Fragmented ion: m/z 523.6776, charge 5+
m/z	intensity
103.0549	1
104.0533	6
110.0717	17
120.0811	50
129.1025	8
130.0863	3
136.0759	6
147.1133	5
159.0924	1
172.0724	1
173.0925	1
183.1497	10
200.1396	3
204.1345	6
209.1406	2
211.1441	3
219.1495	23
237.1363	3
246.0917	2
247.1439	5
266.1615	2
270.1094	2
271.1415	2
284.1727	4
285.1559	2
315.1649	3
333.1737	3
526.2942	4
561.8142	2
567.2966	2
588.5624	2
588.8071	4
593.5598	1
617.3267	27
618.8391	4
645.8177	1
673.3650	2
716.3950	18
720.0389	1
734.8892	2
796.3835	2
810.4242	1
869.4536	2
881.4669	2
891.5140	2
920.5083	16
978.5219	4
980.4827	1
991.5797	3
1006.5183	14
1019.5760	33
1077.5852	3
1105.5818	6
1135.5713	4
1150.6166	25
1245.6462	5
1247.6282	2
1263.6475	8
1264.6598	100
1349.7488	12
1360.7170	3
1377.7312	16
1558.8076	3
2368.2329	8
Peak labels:
ion	m/z
y1	147.1133
y2	284.1727
y4	526.2942
y5	673.3650
y6	810.4242
y7	881.4669
y11	1263.6475
y19³⁺	720.0389
y21	2368.2329
b2	247.1439
y1-H2O	129.1025
y1-NH3	130.0863
y2-H2O	266.1615
y11-H2O	1245.6462
a2	219.1495
PDG internal	270.1094
immonium M	104.0533
immonium H	110.0717
immonium F	120.0811
Putative peptide: FVPLGKNEMVHVPDGIAHFLEHK
Est. probability: 90%
Modified residues: none; Molecular formula: C121H184N32O31S; Calculated monoisotopic mass: 2613.3526 Da; Intensity explained: 30%; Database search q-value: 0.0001; Neutral mass: 2613.352 Da; Residues whose order the peaks leave open: F1-V2, P3-L4, G5-V12, P13-I16, L20-E21

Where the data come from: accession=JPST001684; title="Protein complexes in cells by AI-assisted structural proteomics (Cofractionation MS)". The sample analysed here came from Bacillus subtilis subsp. subtilis str. 168. Sample details: strain: 168. Cleaved with trypsin. Instrument of acquisition: Q Exactive.